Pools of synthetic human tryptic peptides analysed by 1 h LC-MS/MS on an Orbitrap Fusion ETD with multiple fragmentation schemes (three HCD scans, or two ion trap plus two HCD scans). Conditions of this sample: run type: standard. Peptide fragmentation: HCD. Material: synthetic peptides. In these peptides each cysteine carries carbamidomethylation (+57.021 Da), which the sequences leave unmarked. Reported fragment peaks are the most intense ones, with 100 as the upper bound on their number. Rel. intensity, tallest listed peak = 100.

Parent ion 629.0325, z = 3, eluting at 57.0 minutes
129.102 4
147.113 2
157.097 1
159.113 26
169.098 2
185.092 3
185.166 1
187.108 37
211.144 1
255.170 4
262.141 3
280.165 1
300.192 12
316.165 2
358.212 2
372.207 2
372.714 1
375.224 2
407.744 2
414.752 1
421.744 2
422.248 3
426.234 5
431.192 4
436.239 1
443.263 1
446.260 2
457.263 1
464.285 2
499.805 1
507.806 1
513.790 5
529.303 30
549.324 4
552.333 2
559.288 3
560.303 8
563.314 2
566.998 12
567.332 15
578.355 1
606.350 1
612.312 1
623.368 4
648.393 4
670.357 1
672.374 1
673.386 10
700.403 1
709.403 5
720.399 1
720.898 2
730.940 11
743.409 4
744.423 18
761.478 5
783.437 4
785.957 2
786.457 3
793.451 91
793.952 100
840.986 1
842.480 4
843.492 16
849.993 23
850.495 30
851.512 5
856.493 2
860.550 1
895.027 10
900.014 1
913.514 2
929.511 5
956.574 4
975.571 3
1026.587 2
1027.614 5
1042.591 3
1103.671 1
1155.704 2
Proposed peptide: SVLPAFDKAIVALNALDK, 99%
Calculated monoisotopic mass: 1884.0720 Da
Matched intensity: 80%
Backbone bonds with an ion: 14 of 17
Neutral mass: 1884.076 Da
Peak assignments:
147.113	y_1
262.141	y_2
375.224	y_3
446.260	y_4
560.303	y_5
673.386	y_6
744.423	y_7
372.714	y_7++
843.492	y_8
422.248	y_8++
956.574	y_9
1027.614	y_10
1155.704	y_11
578.355	y_11++
709.403	y_13++
793.451	y_15++
529.303	y_15+++
849.993	y_16++
566.998	y_16+++
187.108	b_2
300.192	b_3
929.511	b_9
1042.591	b_10
129.102	y_1-H2O
700.403	y_13-H2O++
840.986	y_16-H2O++
169.098	b_2-H2O
159.113	a_2
211.144	int(LP)
316.165	int(PAF)
431.192	int(PAFD)
559.288	int(PAFDK)
567.332	y_16+++ isotope
793.952	y_15++ isotope
850.495	y_16++ isotope